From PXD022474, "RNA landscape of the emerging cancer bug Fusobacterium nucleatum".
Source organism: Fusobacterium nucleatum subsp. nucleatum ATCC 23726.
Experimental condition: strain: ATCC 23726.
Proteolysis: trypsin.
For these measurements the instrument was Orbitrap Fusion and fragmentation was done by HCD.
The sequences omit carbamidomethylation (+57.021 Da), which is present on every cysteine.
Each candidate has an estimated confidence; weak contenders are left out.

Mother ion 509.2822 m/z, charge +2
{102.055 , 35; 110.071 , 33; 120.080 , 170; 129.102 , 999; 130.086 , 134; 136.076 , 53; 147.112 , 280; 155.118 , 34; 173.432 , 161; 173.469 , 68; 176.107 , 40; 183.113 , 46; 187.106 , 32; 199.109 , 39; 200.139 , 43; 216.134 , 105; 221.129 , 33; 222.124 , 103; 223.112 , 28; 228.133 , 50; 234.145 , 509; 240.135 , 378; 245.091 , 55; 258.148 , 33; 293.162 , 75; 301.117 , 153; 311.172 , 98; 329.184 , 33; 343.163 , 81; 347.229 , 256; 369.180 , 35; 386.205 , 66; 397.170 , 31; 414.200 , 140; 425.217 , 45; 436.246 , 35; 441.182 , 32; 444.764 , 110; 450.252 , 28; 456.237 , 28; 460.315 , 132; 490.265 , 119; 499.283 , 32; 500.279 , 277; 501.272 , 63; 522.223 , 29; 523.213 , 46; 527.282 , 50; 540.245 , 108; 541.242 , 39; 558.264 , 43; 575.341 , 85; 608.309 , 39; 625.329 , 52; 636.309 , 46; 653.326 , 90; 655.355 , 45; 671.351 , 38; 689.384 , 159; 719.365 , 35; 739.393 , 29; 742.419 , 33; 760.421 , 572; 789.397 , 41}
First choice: EKANDILSK
Certainty: 99%
Lower-ranked matches: none in contention
PTMs: none; Calculated mass: 1016.5502 Da; Precursor mass error: -0.4 ppm; Matched intensity: 71%; Backbone bonds with an ion: 8 of 8; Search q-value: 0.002; Species: Fusobacterium nucleatum; Precursor neutral mass: 1016.550 Da
Annotated peaks:
{102.055 , 35 <a1>; 110.071 , 33 <?>; 120.080 , 170 <?>; 129.102 , 999 <y1-H2O>; 130.086 , 134 <y1-NH3>; 136.076 , 53 <?>; 147.112 , 280 <y1>; 155.118 , 34 <?>; 173.432 , 161 <?>; 173.469 , 68 <?>; 176.107 , 40 <?>; 183.113 , 46 <?>; 187.106 , 32 <?>; 199.109 , 39 <?>; 200.139 , 43 <internal-KA>; 216.134 , 105 <y2-H2O>; 221.129 , 33 <?>; 222.124 , 103 <?>; 223.112 , 28 <?>; 228.133 , 50 <?>; 234.145 , 509 <y2>; 240.135 , 378 <b2-H2O>; 245.091 , 55 <?>; 258.148 , 33 <b2>; 293.162 , 75 <?>; 301.117 , 153 <internal-AND>; 311.172 , 98 <b3-H2O>; 329.184 , 33 <b3>; 343.163 , 81 <internal-NDI>; 347.229 , 256 <y3>; 369.180 , 35 <?>; 386.205 , 66 <?>; 397.170 , 31 <?>; 414.200 , 140 <internal-ANDI>; 425.217 , 45 <b4-H2O>; 436.246 , 35 <y8-NH3++>; 441.182 , 32 <?>; 444.764 , 110 <y8++>; 450.252 , 28 <?>; 456.237 , 28 <?>; 460.315 , 132 <y4>; 490.265 , 119 <?>; 499.283 , 32 <?>; 500.279 , 277 <prec-H2O++>; 501.272 , 63 <?>; 522.223 , 29 <?>; 523.213 , 46 <?>; 527.282 , 50 <?>; 540.245 , 108 <b5-H2O>; 541.242 , 39 <?>; 558.264 , 43 <?>; 575.341 , 85 <y5>; 608.309 , 39 <?>; 625.329 , 52 <?>; 636.309 , 46 <?>; 653.326 , 90 <b6-H2O>; 655.355 , 45 <?>; 671.351 , 38 <?>; 689.384 , 159 <y6>; 719.365 , 35 <?>; 739.393 , 29 <?>; 742.419 , 33 <y7-H2O>; 760.421 , 572 <y7>; 789.397 , 41 <?>}